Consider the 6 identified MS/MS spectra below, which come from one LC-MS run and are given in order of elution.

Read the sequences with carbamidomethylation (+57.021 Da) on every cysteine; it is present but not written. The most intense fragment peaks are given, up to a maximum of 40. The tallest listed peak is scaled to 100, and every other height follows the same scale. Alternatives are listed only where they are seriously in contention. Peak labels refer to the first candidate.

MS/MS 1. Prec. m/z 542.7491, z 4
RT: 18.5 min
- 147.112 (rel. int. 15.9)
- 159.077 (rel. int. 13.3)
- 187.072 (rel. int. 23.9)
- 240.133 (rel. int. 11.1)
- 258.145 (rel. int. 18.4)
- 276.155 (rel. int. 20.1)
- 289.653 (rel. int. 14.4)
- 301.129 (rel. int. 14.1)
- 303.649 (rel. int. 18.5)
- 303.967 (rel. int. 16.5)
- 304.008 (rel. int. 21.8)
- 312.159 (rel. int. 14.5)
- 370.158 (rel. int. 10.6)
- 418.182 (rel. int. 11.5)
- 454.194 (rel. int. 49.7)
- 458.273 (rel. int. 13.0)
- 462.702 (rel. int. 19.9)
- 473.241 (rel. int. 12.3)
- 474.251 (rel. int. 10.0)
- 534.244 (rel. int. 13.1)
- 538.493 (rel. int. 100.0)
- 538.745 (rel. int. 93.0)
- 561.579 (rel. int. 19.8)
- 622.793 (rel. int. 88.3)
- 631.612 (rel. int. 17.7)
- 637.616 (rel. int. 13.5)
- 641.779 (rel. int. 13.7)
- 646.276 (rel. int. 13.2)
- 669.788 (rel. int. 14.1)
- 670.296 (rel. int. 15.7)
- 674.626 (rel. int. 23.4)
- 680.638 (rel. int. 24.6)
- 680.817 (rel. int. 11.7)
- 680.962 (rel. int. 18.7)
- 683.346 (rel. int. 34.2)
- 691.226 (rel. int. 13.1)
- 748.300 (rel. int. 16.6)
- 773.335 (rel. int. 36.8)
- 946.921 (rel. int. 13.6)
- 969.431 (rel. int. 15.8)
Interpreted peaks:
* 147.11 = y1+
* 159.08 = int. GE-CO
* 187.07 = int. GE
* 240.13 = b2-H2O+
* 258.15 = b2+
* 276.16 = y2+
* 303.65 = b5-NH3++
* 312.16 = b5++
* 370.16 = b3-NH3+
* 454.19 = b8-NH3++
* 462.70 = b8++
* 534.24 = y4+
* 538.49 = parent-NH3++++
* 538.75 = parent-NH3++++ 13C
* 561.58 = y14+++
* 622.79 = y10++
* 631.61 = b16+++
* 637.62 = y16+++
* 674.63 = b17+++
* 680.64 = y17+++
* 773.34 = y13++
* 946.92 = b16++
Possible sequences:
  KEEVHGEDPVNRDEEEEK (confidence 0.90)
PTMs: none
Elemental formula: C88H138N26O38

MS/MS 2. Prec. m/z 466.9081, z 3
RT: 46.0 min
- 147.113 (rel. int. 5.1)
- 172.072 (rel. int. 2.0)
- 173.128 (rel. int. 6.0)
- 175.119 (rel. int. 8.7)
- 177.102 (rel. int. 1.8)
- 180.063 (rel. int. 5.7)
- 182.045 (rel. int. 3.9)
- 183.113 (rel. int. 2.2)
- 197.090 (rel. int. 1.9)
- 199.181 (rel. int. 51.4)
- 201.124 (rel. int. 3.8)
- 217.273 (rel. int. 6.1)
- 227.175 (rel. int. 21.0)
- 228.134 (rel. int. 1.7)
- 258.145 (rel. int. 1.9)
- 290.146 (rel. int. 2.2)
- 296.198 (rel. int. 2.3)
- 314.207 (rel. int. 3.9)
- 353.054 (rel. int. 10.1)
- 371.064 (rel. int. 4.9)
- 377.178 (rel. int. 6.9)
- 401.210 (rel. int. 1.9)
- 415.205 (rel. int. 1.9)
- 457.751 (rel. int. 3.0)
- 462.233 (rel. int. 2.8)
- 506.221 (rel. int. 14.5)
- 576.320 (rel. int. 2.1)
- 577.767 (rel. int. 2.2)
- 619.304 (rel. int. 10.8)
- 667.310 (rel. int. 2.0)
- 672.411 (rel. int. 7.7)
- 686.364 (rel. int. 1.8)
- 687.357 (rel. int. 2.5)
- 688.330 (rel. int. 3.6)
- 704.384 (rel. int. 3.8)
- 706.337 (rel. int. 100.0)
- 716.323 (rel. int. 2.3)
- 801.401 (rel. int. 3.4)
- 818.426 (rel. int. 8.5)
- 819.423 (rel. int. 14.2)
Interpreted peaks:
* 147.11 = y1+
* 199.18 = a2+
* 227.18 = b2+
* 258.15 = y2-H2O+
* 577.77 = y10-H2O++
* 667.31 = y5+
Possible sequences:
  ILEPAHAPFM[+15.9949]EK (confidence 0.90)
PTMs: oxidation on M10
Elemental formula: C64H99N15O18S

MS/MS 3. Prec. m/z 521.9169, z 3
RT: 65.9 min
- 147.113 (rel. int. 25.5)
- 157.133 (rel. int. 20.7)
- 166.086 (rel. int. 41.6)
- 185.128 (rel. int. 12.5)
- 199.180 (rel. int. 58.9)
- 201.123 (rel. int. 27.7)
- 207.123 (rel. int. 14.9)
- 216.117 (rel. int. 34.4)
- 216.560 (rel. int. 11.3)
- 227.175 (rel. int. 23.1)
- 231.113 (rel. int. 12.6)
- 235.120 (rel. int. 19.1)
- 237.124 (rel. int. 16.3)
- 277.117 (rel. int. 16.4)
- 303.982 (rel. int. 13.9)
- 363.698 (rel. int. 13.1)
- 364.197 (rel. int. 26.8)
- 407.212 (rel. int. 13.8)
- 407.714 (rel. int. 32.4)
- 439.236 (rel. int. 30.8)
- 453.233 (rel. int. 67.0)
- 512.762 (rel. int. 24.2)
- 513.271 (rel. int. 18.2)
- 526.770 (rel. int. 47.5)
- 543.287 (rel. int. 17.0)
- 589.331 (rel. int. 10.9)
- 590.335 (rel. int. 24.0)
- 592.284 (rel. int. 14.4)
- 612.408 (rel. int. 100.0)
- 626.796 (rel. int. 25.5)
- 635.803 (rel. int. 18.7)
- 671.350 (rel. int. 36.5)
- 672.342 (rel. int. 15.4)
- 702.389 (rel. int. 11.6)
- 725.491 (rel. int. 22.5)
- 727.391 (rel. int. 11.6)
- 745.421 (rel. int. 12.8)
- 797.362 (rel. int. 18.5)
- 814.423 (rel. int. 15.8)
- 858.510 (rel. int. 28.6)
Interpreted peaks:
* 166.09 = y1+
* 277.12 = y2-NH3+
* 453.23 = b8++
* 526.77 = b9++
* 543.29 = b5+
* 592.28 = b10++
* 626.80 = b11-H2O++
* 635.80 = b11++
* 671.35 = b6+
Possible sequences:
  RLDSAQPHFMSQF (confidence 0.99)
PTMs: none
Elemental formula: C69H102N20O20S

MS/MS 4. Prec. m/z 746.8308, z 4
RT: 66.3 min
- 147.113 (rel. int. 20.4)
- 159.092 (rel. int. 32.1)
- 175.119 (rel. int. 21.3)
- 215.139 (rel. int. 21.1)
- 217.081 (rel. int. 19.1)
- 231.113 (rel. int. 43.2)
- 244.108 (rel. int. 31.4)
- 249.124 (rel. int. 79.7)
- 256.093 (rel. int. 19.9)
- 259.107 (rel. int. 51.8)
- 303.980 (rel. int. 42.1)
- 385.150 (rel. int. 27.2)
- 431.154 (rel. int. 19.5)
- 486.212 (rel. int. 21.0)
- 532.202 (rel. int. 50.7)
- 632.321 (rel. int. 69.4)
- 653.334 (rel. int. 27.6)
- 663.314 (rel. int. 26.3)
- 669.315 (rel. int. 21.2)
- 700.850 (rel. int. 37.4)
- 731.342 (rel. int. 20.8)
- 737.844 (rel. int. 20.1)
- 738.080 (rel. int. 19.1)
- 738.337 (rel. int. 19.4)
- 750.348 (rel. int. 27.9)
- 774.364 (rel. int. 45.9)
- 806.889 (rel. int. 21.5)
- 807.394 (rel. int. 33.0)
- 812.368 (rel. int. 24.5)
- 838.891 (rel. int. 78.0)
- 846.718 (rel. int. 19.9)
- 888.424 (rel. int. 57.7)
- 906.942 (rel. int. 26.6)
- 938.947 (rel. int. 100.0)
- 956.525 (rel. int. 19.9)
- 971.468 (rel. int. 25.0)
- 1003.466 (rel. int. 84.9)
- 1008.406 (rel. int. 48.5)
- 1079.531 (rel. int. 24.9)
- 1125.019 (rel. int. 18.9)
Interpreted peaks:
* 159.09 = imm. W
* 175.12 = y1+
* 217.08 = int. DT
* 244.11 = int. GW
* 249.12 = a2+
* 259.11 = b2-H2O+
* 431.15 = b4-H2O+
* 532.20 = b5-H2O+
* 632.32 = y10++
* 669.32 = y16+++
* 700.85 = y11++
* 731.34 = y17+++
* 750.35 = y18+++
* 774.36 = y12++
* 806.89 = y13-CH4SO++
* 807.39 = y13-CH4SO++ 13C
* 812.37 = y20+++
* 838.89 = y13++
* 888.42 = y14++
* 906.94 = y15-CH4SO++
* 938.95 = y15++
* 971.47 = y16-CH4SO++
* 1003.47 = y16++
* 1125.02 = y18++
Possible sequences:
  EFGDTGEGWETVEM[+15.9949]HPAYTEEELRR (confidence 0.90)
PTMs: oxidation on M14
Elemental formula: C128H186N34O47S

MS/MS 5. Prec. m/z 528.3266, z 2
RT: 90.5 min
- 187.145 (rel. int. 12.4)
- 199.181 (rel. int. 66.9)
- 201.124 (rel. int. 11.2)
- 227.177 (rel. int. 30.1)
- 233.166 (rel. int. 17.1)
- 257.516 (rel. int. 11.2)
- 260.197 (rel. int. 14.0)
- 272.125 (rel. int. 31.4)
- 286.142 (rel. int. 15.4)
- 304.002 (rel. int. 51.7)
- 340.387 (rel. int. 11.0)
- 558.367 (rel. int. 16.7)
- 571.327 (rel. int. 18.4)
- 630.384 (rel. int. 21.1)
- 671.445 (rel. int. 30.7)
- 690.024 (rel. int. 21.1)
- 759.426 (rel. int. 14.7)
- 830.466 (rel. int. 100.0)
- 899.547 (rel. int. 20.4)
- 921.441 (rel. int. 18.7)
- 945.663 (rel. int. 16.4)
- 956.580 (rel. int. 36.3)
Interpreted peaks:
* 260.20 = y2+
* 272.13 = b3+
* 286.14 = int. GDL
* 558.37 = y5+
* 671.45 = y6+
* 899.55 = y8+
* 956.58 = y9+
Possible sequences:
  VGDLLQAVLK (confidence 0.99)
PTMs: none
Elemental formula: C48H86N12O14

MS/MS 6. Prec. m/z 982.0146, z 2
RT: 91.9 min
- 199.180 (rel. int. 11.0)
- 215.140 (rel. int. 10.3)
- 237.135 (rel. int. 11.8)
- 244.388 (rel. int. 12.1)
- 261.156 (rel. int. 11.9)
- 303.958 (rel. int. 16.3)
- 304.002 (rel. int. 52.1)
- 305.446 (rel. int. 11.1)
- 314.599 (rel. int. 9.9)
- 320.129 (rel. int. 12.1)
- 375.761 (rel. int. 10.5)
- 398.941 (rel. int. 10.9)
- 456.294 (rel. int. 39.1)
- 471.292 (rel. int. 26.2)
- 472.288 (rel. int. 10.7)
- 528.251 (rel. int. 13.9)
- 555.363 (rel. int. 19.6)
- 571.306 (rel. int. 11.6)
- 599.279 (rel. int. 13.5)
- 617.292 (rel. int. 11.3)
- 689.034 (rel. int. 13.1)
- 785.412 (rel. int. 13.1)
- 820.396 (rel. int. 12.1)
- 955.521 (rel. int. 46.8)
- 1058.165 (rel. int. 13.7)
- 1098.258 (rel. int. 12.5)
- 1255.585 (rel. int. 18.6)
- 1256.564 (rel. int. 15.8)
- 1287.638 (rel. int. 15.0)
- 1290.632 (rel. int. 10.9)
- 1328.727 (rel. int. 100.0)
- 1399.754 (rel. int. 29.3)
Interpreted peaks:
* 215.14 = b2+
* 320.13 = int. TM[+15.9949]A
* 456.29 = y4+
* 555.36 = y5+
* 571.31 = b6-CH4SO+
* 617.29 = b6-H2O+
* 785.41 = y7+
* 955.52 = y9+
* 1328.73 = y12+
* 1399.75 = y13+
Possible sequences:
  TLTTM[+15.9949]APYLGIDDVPLAR (confidence 0.90)
PTMs: oxidation on M5
Elemental formula: C87H143N21O28S

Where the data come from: Organism(s): Bos taurus. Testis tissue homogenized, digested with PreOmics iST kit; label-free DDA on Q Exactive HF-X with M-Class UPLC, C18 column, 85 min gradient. Sample details: material: testes parenchyma. enzyme=trypsin. MS2 fragmentation method: HCD.